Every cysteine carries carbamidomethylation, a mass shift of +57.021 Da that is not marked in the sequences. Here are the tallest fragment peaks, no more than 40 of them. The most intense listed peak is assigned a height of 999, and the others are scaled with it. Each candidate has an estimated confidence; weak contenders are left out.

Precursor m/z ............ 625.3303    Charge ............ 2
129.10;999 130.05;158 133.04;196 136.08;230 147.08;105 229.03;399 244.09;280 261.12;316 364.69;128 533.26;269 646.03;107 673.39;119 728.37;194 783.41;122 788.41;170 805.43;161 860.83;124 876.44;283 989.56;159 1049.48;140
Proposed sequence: KQYTGINAINQ (good)
Formula: C54H88N16O18
Mass error: -0.2 ppm
Explained intensity: 36%
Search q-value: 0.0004
Stretches of unproven order: K1-N7
Peak annotations:
130.05: y1-NH3+
136.08: imm Y
147.08: y1+
244.09: y2-NH3+
261.12: y2+
805.43: b7+
876.44: b8+
989.56: b9+

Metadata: The material is from Homo sapiens. Conditions of this sample: material: frontal cortex; clinical group: Alzheimer's disease. Enzyme used for proteolysis: Lys-N. These are HCD spectra acquired on Orbitrap Eclipse.